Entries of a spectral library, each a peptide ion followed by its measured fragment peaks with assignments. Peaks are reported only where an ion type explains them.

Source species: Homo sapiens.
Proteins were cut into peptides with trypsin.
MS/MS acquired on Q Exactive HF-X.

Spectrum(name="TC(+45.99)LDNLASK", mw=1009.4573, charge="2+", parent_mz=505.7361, mz_array=np.array([129.10,130.09,147.11,223.06,234.15,251.05,305.18,343.16,414.20,418.27,532.31,647.34,760.42]), intensity_array=np.array([67,22,23,100,31,29,34,45,10,12,29,34,55]), assignment=["y1-H2O","y1-NH3","y1","a2","y2","b2","y3","int(LDN)","int(DNLA)","y4","y5","y6","y7"])
How sure: 0.99